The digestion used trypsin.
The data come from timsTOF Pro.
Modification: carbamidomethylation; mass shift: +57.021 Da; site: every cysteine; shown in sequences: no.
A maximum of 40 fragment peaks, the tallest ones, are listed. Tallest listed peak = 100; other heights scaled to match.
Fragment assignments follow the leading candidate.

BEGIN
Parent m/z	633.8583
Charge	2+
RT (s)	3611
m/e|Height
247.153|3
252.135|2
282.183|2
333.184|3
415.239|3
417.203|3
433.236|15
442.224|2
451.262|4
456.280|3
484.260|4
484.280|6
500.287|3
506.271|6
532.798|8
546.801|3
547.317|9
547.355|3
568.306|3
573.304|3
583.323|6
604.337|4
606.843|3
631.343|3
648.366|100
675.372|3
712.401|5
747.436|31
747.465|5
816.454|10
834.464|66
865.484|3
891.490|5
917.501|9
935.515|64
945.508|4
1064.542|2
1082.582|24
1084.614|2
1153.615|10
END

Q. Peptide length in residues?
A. Peptide length = 12 residues.

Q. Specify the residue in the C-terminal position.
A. Arginine, written R.

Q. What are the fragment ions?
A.
| m/z | ion |
|---|---|
| 333.184 | y3 +SAR |
| 547.317 | y5 +LT |
| 648.366 | y6 +T |
| 747.436 | y7 +V |
| 834.464 | y8 +S |
| 935.515 | y9 +T |
| 1082.582 | y10 +F |
| 1153.615 | y11 +A |
| 433.236 | b4 |
| 417.203 | y4-NH3 |
| 631.343 | y6-NH3 |
| 816.454 | y8-H2O |
| 917.501 | y9-H2O |
| 532.798 | y10-H2O++ |
| 568.306 | y11-H2O++ |
| 415.239 | b4-H2O |

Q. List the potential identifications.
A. LAFTSVTLTSAR
Confidence: 99%
Competing matches: none in contention

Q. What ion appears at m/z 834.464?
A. The identity of the m/z 834.464 peak is y8: the last 8 residues (SVTLTSAR), charge 1+.